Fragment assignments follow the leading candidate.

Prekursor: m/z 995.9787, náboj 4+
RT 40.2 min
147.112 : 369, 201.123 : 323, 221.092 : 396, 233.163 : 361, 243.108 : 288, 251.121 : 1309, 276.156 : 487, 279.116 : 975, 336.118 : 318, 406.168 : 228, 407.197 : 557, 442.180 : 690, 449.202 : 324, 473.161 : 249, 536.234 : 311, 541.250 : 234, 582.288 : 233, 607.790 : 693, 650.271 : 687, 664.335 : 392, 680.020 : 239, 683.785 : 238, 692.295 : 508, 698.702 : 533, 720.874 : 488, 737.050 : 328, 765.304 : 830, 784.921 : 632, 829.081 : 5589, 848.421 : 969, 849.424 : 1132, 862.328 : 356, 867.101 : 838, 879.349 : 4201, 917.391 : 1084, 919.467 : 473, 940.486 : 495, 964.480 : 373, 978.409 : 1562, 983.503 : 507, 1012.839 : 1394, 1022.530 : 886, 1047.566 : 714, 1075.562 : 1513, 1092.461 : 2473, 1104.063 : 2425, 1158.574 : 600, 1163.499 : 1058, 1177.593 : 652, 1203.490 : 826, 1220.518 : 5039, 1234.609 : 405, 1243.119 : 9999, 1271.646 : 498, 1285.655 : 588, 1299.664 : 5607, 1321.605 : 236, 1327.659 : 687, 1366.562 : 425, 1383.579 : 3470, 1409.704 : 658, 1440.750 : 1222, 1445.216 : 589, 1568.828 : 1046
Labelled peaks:
y1	147.112
y2	276.156
y3	407.197
y4	536.234
y5	650.271
y6	765.304
y7	879.349
y8	978.409
y9	1092.461
y10	1163.499
y11	1220.518
y12	1383.579
y12^2+	692.295
b2	279.116
b3	442.180
b4	541.250
b10^2+	607.790
b11	1327.659
b11^2+	664.335
b12	1440.750
b12^2+	720.874
b13	1568.828
b13^2+	784.921
b16^2+	919.467
b17^2+	983.503
b19^2+	1075.562
b20^2+	1104.063
b22^2+	1243.119
b22^3+	829.081
b23^2+	1299.664
b25^2+	1409.704
b26^2+	1445.216
y7-NH3	862.328
y11-NH3	1203.490
y12-NH3	1366.562
y12-NH3^2+	683.785
b22-NH3^2+	1234.609
a2	251.121
internal-GY	221.092
internal-GAN	243.108
internal-GYD	336.118
internal-YGAN	406.168
internal-LGYD	449.202
internal-NDNE	473.161
internal-PGDQAL	582.288
Assignment: MFYVQTHLGHILKPGDQALGYDIYGANVNDNEMEK
How sure: near certain
Also possible: none close
Mods: none
Elemental formula: C177H266N46O55S2
Precursor error: -0.4 ppm
Explained intensity: 83%
Backbone bonds with an ion: 24 of 34
Measured neutral mass: 3979.886 Da

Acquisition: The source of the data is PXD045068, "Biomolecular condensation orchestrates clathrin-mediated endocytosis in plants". Taxon: Arabidopsis thaliana. Sample details: strain: PSB-D; material: cell suspension culture. The digesting enzyme was trypsin. The instrument used was Q Exactive.